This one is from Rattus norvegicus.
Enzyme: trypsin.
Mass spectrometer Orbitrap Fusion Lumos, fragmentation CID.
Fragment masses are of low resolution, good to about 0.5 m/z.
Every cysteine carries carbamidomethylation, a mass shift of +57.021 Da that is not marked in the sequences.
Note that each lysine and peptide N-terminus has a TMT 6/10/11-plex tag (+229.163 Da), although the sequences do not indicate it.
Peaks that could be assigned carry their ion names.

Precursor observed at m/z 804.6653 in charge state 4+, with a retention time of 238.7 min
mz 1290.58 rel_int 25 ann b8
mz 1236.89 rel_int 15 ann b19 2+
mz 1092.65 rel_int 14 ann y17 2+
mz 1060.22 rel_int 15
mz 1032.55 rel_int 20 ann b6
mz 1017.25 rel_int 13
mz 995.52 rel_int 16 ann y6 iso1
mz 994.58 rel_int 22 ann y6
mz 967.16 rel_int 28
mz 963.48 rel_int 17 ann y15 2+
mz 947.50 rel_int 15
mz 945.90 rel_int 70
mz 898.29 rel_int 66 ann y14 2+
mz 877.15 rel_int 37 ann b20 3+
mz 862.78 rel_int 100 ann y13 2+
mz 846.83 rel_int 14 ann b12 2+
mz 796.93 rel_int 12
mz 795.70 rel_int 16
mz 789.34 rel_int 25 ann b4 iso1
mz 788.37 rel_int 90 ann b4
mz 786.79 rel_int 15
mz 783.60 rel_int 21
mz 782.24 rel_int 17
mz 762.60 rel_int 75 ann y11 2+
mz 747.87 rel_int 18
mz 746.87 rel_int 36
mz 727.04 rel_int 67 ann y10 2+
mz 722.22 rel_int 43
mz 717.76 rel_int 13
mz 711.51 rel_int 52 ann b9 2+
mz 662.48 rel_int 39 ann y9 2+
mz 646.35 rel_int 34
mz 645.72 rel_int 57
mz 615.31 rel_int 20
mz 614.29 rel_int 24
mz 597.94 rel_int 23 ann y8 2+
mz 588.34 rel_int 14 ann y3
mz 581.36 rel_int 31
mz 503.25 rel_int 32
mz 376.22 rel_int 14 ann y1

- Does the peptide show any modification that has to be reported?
  No, none.

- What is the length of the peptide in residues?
  Number of residues: 23.

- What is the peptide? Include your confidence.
  YFTFPFEEMALSAEESLLHRPDK (prob. 0.99)

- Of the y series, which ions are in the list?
  y1, y3, y6, y8, y9, y10, y11, y13, y14, y15 and y17.

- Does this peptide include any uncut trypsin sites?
  No missed cleavages.

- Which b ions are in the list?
  b4, b6, b8, b9, b12, b19 and b20.

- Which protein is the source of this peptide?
  Glycogen debranching enzyme (Agl, A6HVA9), residues 429 to 451.